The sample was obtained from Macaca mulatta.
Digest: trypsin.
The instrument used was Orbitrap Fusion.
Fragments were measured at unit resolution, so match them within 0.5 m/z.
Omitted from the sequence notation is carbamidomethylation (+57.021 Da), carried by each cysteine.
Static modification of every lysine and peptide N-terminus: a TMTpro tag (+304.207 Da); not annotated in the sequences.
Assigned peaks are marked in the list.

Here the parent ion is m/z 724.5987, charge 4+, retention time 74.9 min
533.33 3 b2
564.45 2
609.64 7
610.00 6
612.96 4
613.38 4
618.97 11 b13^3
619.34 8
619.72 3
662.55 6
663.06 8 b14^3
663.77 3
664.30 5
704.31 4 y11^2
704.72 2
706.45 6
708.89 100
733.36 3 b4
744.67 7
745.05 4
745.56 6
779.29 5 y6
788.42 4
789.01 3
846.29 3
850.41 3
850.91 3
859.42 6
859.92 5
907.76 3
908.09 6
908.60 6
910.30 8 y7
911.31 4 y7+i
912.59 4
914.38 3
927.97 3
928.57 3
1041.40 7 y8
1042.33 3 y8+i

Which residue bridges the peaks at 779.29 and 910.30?
Delta = 131.01; match: methionine (M) (residue mass 131.04).

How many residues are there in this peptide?
21 amino acid residues.

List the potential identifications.
IDSLLENDRQQTHMMDVM[+15.9949]QDR
Probability: 98%
Also possible: none

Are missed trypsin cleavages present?
The missed-cleavage count is 1, with no cut after R9.

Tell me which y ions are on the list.
y6, y7, y8 and y11.

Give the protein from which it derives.
Clusterin (CLU, A0A5F7ZJ02), residues 199 to 219.

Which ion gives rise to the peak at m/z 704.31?
Peak at m/z 704.31, assigned y11^2: the last 11 residues (QTHMMDVMQDR), charge 2+.